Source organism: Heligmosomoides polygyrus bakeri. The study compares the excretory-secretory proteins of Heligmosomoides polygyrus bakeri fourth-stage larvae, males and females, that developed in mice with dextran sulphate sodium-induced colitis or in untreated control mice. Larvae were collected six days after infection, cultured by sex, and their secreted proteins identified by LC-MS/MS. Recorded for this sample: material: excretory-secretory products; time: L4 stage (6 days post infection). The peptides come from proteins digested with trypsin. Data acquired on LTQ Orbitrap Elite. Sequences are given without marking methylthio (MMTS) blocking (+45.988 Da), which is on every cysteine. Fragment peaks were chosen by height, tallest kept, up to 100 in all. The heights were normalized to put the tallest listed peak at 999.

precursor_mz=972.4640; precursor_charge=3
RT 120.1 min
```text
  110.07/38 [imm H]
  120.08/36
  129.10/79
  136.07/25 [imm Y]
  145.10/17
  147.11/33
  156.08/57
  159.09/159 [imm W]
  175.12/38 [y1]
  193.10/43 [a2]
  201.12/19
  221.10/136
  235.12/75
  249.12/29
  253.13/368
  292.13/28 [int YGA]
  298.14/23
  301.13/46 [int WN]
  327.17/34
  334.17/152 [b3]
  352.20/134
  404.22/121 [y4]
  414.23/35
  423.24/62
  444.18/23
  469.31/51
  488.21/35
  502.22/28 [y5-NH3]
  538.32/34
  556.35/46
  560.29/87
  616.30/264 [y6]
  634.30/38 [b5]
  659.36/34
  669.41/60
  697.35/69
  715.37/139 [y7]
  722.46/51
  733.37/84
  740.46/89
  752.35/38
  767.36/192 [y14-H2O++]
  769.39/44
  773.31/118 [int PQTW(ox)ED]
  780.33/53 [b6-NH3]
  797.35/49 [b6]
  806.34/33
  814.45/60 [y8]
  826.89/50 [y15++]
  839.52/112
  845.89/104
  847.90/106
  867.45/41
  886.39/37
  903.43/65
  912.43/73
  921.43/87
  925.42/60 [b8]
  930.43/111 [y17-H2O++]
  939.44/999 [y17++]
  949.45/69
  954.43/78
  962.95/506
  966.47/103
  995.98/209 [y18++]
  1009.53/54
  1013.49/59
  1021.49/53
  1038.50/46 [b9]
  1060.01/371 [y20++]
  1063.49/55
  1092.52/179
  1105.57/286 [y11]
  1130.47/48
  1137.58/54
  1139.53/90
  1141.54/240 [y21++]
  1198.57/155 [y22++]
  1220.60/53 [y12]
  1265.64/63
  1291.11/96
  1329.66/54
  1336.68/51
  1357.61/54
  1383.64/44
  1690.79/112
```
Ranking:
1. GYIWNYGALPQTW(ox)EDPGHVVPDTGAR, probability 0.60
2. GYIWNYGALP(ox)QTWEDPGHVVPDTGAR, probability 0.10
The site of the modification is ambiguous.